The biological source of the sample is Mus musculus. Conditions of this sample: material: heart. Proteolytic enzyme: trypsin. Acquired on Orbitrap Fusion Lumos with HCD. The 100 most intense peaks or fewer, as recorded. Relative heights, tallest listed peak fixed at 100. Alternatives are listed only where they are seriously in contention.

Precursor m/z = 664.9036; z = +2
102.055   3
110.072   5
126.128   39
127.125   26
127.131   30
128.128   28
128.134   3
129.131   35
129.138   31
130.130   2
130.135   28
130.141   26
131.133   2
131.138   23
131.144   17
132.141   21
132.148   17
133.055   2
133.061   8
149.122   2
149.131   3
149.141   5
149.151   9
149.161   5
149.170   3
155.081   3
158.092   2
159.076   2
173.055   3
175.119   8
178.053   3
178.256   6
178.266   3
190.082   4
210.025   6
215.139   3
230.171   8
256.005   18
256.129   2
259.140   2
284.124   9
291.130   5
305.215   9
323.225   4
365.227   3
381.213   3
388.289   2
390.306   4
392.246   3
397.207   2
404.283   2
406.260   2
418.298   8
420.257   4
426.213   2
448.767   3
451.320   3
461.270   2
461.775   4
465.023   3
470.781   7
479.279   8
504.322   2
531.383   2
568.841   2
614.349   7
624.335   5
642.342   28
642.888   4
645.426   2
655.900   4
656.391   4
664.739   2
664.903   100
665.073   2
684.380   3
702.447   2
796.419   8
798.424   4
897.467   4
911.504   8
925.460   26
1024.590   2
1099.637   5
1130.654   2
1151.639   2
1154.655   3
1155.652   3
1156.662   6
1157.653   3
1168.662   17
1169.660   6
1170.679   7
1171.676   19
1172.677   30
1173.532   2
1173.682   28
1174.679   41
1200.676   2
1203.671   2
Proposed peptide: [+304.2071]-ILNGHTLTR
Confidence: secure, 99%
Close rivals: none found
Modifications: a TMTpro tag on the N-terminus
Calculated mass: 1327.7897 Da
Precursor error: +2.2 ppm
Explained intensity: 55%
Protein: Mitochondrial proton/calcium exchanger protein (Letm1, Q9Z2I0)
Residues: 184-192
Taxon: Mus musculus
Residues the ladder does not order: L7-T8
Assignments: 664.90 (precursor^2), 126.13 (tag reporter), 129.13 (tag reporter), 129.14 (tag reporter), 127.13 (tag reporter), 130.14 (tag reporter), 128.13 (tag reporter), 127.13 (tag reporter), 130.14 (tag reporter), 131.14 (tag reporter), 132.14 (tag reporter), 132.15 (tag reporter), 131.14 (tag reporter), 305.22 (whole tag), 911.50 (y8), 418.30 (b1), 175.12 (y1), 470.78 (b6^2), 110.07 (immonium H), 656.39 (precursor-NH3^2), 655.90 (precursor-H2O^2), 798.42 (y7), 420.26 (b5^2), 390.31 (a1), 461.78 (b6-H2O^2), 684.38 (y6), 128.13 (tag reporter), 702.45 (b4), 568.84 (b8-H2O^2), 531.38 (b2), 259.14 (y2-NH3), 158.09 (y1-NH3), 130.13 (tag reporter), 645.43 (b3), 131.13 (tag reporter)